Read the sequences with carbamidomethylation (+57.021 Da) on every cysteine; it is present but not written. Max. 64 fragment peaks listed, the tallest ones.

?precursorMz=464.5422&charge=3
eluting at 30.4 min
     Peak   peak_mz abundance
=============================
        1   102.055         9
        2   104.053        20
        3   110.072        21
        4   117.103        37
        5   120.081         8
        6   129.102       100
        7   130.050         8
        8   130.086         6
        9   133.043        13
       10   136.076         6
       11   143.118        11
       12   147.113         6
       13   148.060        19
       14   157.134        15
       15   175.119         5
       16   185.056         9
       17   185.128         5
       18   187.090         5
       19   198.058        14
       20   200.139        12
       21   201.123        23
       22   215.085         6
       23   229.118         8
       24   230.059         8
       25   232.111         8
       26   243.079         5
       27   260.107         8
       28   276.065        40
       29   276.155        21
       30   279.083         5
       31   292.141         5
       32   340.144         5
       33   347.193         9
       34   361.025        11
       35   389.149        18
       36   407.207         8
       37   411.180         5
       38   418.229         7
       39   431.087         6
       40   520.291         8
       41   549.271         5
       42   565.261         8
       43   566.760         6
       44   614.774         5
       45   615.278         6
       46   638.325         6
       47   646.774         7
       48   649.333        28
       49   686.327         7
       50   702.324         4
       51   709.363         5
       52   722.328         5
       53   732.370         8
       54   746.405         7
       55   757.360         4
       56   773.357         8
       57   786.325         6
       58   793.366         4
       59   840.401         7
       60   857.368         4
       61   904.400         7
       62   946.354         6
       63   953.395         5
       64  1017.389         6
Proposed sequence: VCDLM(+15.99)AHMAAKE, probability 0.75; VCDLMAHM(+15.99)AAKE, probability 0.20
Same sequence; the site is what is uncertain.
What each peak is for the leading candidate: {"102.055": "imm(E)", "104.053": "imm(M)", "110.072": "imm(H)", "130.050": "y1-H2O", "133.043": "imm(C(cam))", "148.060": "y1", "232.111": "a2", "260.107": "b2", "276.155": "y2", "340.144": "int. AHM", "347.193": "y3", "389.149": "int. CDL", "411.180": "int. AHMA", "418.229": "y4", "549.271": "y5", "566.760": "y10++", "614.774": "y11-CH4SO++", "615.278": "y11-CH4SO++ M+1", "646.774": "y11++", "686.327": "y6", "757.360": "y7", "840.401": "y8-CH4SO", "904.400": "y8"}

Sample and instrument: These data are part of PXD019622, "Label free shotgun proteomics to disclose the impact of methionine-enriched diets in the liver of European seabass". The sample was sourced from Dicentrarchus labrax. Conditions of this sample: material: liver; time: 85 days of feeding. Peptides were generated by digestion with trypsin. Acquisition was done on Q Exactive.